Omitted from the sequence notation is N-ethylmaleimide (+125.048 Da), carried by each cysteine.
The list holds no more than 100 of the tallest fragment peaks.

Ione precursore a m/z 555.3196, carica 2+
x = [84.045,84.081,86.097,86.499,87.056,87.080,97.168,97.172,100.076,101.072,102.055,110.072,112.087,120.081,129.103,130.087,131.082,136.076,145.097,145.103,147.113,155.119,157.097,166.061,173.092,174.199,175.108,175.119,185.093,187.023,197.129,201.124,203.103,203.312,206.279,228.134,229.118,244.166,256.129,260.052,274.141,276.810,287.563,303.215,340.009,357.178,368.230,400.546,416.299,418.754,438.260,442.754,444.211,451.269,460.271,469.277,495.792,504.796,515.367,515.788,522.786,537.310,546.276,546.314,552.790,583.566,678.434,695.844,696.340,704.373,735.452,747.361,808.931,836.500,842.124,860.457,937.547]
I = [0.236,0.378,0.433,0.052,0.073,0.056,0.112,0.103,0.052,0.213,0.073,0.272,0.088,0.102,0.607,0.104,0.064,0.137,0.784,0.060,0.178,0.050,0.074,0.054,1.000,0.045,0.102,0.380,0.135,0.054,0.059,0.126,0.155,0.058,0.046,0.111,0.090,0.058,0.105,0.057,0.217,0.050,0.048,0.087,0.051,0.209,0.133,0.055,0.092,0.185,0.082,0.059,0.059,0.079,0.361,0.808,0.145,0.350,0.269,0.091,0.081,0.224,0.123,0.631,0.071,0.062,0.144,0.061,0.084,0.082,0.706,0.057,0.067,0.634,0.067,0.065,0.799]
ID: TATTGYVLKR
Confidence: almost certain, 99%
Modified residues: none
Formula: C49H84N14O15
Theoretical neutral mass: 1108.6241 Da
Mass error: +0.5 ppm
Backbone bonds with an ion: 9 of 9
Precursor neutral mass: 1108.625 Da
What each peak is: {"173.092": "b2", "469.277": "y8^2+", "937.547": "y8", "145.097": "a2", "735.452": "y6", "836.500": "y7", "546.314": "p-18^2+", "86.097": "Imm-L/I", "175.119": "y1", "84.081": "Imm-K-17", "460.271": "y8-18^2+", "504.796": "y9^2+", "515.367": "y4", "274.141": "b3", "357.178": "b4-18", "418.754": "y7^2+", "203.103": "TT internal", "495.792": "y9-18^2+", "678.434": "y5", "136.076": "Imm-Y", "185.093": "TT-18 internal", "368.230": "y6^2+", "256.129": "b3-18", "175.108": "TT-28 internal", "416.299": "y3", "112.087": "Imm-R-17", "303.215": "y2"}

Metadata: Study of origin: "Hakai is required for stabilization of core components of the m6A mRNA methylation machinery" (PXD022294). The sample was sourced from Drosophila melanogaster. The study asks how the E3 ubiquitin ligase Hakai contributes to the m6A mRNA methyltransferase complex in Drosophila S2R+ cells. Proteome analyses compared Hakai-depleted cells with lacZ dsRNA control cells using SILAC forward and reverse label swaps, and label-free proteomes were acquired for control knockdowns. Sample conditions: strain: S2R+; material: cells; genotype: control knockdown (lacZ dsRNA). The proteins were cleaved with trypsin. Tandem mass spectra were obtained on Q Exactive Plus by means of HCD fragmentation.